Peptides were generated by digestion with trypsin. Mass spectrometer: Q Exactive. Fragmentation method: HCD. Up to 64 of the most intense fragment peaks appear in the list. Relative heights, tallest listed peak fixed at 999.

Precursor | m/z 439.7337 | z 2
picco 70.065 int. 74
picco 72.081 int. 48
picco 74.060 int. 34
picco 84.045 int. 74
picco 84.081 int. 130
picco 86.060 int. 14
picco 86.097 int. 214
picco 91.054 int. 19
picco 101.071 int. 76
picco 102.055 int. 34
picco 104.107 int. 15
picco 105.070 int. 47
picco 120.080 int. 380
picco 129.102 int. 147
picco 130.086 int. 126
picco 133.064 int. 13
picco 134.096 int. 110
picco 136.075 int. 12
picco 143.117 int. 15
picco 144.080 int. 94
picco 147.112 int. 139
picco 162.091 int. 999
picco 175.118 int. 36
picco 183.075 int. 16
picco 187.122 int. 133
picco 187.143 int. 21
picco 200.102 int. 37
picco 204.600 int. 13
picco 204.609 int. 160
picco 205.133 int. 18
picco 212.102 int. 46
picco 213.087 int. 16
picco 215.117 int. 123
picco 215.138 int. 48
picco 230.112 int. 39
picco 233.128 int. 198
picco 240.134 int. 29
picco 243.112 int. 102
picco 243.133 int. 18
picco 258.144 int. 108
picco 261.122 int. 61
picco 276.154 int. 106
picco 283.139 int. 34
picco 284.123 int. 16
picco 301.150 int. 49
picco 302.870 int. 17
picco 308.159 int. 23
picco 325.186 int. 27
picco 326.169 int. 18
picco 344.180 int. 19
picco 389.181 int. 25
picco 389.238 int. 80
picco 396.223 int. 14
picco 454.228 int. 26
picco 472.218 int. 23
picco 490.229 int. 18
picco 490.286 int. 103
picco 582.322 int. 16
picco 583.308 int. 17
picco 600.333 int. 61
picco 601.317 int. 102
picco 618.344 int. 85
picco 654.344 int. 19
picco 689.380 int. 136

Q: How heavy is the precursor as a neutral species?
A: The expression (m/z − 1.00728) × 2 evaluates to 877.453 Da.

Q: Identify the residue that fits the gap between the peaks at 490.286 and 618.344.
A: Spacing 128.058 -> glutamine (Q), residue mass 128.059.

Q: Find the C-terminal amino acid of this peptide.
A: Lysine, K.

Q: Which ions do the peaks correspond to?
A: 74.060 -> imm T | 84.045 -> imm E-H2O | 84.081 -> imm K-NH3 | 86.097 -> imm L/I | 101.071 -> imm Q | 102.055 -> imm E | 120.080 -> imm F | 129.102 -> y1-H2O | 130.086 -> y1-NH3 | 147.112 -> y1 | 162.091 -> a1 | 187.143 -> internal TL-CO | 200.102 -> internal AQ | 212.102 -> internal QT-H2O | 215.138 -> internal TL | 230.112 -> internal QT | 233.128 -> a2 | 243.112 -> b2-H2O | 243.133 -> internal LE | 258.144 -> y2-H2O | 261.122 -> b2 | 276.154 -> y2 | 283.139 -> internal AQT-H2O | 301.150 -> internal AQT | 326.169 -> internal TLE-H2O | 344.180 -> internal TLE | 389.181 -> b3 | 389.238 -> y3 | 472.218 -> b4-H2O | 490.229 -> b4 | 490.286 -> y4 | 600.333 -> y5-H2O | 601.317 -> y5-NH3 | 618.344 -> y5 | 689.380 -> y6

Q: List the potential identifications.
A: [Acetyl]-FAQTLEK
Confidence: 85%
Lower-ranked matches: something else - 15%

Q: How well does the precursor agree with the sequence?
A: The error is -1.9 ppm, given a calculated m/z of 439.7345.

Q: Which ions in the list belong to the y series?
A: y1, y2, y3, y4, y5 and y6.

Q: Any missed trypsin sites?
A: None were missed.